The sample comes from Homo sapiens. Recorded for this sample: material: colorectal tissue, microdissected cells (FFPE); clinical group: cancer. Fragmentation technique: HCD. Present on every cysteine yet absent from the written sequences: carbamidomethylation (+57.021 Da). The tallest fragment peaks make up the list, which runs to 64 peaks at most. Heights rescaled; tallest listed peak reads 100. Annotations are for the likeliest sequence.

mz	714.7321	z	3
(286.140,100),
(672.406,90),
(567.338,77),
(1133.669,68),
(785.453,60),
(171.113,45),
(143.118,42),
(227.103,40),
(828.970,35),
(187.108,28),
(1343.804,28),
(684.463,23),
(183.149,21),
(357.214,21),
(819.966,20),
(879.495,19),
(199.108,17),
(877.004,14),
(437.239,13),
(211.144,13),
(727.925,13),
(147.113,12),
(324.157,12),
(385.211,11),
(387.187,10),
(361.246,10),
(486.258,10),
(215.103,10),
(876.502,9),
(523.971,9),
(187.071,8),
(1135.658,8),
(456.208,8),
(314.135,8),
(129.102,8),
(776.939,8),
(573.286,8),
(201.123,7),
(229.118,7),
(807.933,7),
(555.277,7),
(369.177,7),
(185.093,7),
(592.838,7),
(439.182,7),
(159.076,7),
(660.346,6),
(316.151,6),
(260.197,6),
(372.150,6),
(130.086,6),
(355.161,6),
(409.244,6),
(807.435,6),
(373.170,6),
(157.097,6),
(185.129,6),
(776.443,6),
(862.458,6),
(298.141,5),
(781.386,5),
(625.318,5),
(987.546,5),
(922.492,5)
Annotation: {"129.102": "y1-H2O", "130.086": "y1-NH3", "143.118": "a2", "147.113": "y1", "157.097": "internal SP-CO", "171.113": "b2", "183.149": "internal PL-CO", "185.093": "internal SP", "187.108": "internal DV-CO", "199.108": "internal PT", "201.123": "internal VT", "211.144": "internal PL", "215.103": "internal DV", "227.103": "internal PE", "229.118": "internal LD", "260.197": "y2", "286.140": "b3", "298.141": "internal DVT-H2O", "314.135": "internal SPE", "316.151": "internal DVT", "324.157": "internal PEP", "357.214": "a4", "361.246": "y3", "385.211": "b4", "409.244": "internal PLPT", "437.239": "internal PEPL", "486.258": "b5", "555.277": "b6-H2O", "567.338": "y10²⁺", "573.286": "b6", "660.346": "internal PLPTNH", "672.406": "y12²⁺", "684.463": "y6", "727.925": "y13-H2O²⁺", "776.443": "y14-H2O²⁺", "776.939": "y14-NH3²⁺", "785.453": "y14²⁺", "819.966": "y15-H2O²⁺", "828.970": "y15²⁺", "879.495": "y16²⁺", "1133.669": "y10", "1343.804": "y12"}
Suggested sequence: GLDVTSPEPLPTNHPLLTLK
Confidence: 0.99
Elemental formula: C97H160N24O30
Monoisotopic mass: 2141.1732 Da
Precursor mass error: +0.6 ppm
Bonds covered: 11 of 19
Protein match: Glyoxylate reductase/hydroxypyruvate reductase (GRHPR, Q9UBQ7)
Location: 267-286
Protein's organism: Homo sapiens
Precursor neutral mass: 2141.174 Da
Stretches of unproven order: G1-L2, P7-E8, P9-L10, P11-H14, P15-L17